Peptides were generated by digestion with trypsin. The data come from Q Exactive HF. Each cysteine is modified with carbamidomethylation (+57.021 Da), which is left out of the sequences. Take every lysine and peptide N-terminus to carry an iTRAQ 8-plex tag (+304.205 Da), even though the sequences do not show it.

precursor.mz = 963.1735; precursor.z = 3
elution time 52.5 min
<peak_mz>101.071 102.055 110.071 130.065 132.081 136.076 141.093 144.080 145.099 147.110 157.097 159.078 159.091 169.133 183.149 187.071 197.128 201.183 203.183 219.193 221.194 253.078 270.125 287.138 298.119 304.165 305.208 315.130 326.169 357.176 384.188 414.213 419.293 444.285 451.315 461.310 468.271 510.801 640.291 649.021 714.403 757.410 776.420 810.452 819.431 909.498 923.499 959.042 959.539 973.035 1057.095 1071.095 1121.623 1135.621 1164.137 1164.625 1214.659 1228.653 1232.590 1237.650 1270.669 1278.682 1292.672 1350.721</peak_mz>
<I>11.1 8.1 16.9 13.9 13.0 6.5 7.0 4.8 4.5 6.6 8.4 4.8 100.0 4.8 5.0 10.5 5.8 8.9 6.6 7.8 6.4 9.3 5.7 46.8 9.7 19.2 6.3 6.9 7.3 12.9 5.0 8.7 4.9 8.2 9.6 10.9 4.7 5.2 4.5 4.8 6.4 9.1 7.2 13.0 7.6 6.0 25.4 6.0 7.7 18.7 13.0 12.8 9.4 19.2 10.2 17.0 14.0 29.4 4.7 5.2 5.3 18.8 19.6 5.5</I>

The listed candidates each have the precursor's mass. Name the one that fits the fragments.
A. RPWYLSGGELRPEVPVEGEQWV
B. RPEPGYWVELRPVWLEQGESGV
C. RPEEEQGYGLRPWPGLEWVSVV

A: RPWYLSGGELRPEVPVEGEQWV.

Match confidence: 0.99
Peak annotations: imm(Q) at 101.071, imm(E) at 102.055, imm(Y) at 136.076, int GE-CO at 159.078, imm(W) at 159.091, int VP-CO at 169.133, int GE at 187.071, int VP at 197.128, y2 at 304.165, int GEQ at 315.130, int PEV at 326.169, int GGEL at 357.176, y3-H2O at 414.213, b1 at 461.310, b5++ at 510.801, int PVEGEQ at 640.291, b11++ at 810.452, b13++ at 923.499, b14++ at 973.035, b16++ at 1071.095, b17++ at 1135.621, b18++ at 1164.137, b7 at 1164.625, b19++ at 1228.653, b20++ at 1292.672, b9 at 1350.721